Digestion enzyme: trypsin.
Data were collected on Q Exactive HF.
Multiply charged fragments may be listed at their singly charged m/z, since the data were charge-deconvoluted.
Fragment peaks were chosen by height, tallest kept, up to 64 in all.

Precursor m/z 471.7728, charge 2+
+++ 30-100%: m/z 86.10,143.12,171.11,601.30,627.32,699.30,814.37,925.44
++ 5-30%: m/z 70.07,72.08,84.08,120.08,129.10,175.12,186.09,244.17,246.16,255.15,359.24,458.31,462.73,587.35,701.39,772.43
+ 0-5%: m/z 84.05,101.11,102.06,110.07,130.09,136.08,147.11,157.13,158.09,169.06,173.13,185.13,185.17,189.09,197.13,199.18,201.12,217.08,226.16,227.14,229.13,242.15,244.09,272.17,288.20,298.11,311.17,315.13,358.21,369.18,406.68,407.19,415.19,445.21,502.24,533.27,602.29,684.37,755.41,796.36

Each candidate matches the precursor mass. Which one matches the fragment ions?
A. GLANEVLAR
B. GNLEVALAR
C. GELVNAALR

Candidate A.

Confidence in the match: almost certain, 99%
Ions assigned: immonium V = 72.08, immonium E-H2O = 84.05, immonium L/I = 86.10, immonium E = 102.06, a2 = 143.12, y1-NH3 = 158.09, b2 = 171.11, y1 = 175.12, y2-NH3 = 229.13, b3 = 242.15, y2 = 246.16, internal-ANE = 315.13, y3 = 359.24, y4 = 458.31, y5 = 587.35, y6-NH3 = 684.37, y6 = 701.39, y7-NH3 = 755.41, y7 = 772.43